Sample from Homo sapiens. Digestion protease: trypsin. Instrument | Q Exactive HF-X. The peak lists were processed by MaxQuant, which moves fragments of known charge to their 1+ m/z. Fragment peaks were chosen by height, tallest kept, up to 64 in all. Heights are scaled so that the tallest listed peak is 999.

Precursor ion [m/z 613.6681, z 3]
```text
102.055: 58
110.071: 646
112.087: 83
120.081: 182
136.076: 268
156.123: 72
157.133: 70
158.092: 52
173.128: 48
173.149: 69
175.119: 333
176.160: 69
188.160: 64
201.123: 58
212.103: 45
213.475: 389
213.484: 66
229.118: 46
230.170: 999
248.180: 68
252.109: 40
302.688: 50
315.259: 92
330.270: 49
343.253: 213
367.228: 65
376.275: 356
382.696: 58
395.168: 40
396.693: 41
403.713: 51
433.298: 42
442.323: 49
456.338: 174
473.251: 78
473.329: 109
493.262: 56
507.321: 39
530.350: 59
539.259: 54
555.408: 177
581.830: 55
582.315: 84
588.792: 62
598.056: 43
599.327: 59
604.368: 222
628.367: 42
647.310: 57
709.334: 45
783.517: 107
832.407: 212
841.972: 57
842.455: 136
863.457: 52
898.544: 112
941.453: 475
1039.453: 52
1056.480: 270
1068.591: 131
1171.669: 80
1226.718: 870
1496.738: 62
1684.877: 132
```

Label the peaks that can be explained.
y_1 (175.119) | y_7 (941.453) | y_8 (1056.480) | y_12 (1496.738) | b_1 (343.253) | b_2 (456.338) | b_3 (555.408) | b_5 (783.517) | b_6 (898.544) | y_1-NH3 (158.092) | y_5-NH3 (709.334) | y_8-NH3 (1039.453) | a_1 (315.259) | imm. E (102.055) | imm. H (110.071) | imm. R-NH3 (112.087) | whole tag (230.170)

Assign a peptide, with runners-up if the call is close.
(tmt)-ILVLDDTNHERER [confident]

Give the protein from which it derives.
2',3'-cyclic-nucleotide 3'-phosphodiesterase (CNP, P09543), residues 118 to 130.

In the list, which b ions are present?
b1, b2, b3, b5 and b6.